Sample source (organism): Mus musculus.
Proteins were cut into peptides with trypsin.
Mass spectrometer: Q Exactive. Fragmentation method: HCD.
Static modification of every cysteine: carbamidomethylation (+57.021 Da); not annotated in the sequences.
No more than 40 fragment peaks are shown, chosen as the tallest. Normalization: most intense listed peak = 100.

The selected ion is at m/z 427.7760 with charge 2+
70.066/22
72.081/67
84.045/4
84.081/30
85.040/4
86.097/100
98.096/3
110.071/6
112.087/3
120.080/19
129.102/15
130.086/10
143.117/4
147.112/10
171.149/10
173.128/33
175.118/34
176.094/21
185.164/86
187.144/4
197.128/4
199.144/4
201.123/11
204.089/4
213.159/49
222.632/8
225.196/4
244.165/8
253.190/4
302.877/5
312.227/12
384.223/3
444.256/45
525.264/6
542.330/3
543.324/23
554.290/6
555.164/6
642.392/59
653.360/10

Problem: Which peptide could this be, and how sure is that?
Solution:
* VIVVPTAR: almost certain, 98%

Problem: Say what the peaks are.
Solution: 175.118 (y_1), 444.256 (y_4), 222.632 (y_4^2), 543.324 (y_5), 642.392 (y_6), 213.159 (b_2), 312.227 (b_3), 185.164 (a_2), 171.149 (int. VV-28), 197.128 (int. VP), 199.144 (int. VV), 70.066 (immonium P), 72.081 (immonium V), 86.097 (immonium L/I), 112.087 (immonium R-17)